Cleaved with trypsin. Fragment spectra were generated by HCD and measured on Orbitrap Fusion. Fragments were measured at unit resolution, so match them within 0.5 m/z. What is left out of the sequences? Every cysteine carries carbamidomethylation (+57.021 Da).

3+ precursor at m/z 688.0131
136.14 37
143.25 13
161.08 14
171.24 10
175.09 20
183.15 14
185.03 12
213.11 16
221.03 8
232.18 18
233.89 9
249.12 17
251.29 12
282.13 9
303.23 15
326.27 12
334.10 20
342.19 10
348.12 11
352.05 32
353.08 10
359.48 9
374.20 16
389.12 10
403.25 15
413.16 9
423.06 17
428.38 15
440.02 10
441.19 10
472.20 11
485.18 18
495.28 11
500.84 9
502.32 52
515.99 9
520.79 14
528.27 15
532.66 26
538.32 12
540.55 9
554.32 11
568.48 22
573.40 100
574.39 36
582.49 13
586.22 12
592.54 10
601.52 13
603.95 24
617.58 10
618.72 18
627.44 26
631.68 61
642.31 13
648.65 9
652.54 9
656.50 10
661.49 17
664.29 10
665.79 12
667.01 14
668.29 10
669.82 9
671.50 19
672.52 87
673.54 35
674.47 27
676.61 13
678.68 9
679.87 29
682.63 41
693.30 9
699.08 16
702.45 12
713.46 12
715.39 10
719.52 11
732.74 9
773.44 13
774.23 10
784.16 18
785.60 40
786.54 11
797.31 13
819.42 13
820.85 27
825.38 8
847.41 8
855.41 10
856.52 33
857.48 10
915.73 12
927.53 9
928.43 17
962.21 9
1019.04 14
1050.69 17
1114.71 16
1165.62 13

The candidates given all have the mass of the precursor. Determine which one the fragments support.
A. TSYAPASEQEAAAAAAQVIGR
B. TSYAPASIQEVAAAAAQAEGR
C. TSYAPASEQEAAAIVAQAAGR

C
b and y ions matched: 11 for A, 11 for B and 17 for C.

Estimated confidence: confident
Fragment annotation:
m/z 175.09: y(1)
m/z 232.18: y(2)
m/z 303.23: y(3)
m/z 374.20: y(4)
m/z 502.32: y(5)
m/z 573.40: y(6)
m/z 672.52: y(7)
m/z 785.60: y(8)
m/z 856.52: y(9)
m/z 927.53: y(10)
m/z 352.05: b(3)
m/z 568.48: b(11)(2+)
m/z 603.95: b(12)(2+)
m/z 161.08: a(2)
m/z 136.14: Imm-Y
m/z 353.08: b(3) M+1
m/z 574.39: y(6) M+1
m/z 673.54: y(7) M+1
m/z 786.54: y(8) M+1
m/z 857.48: y(9) M+1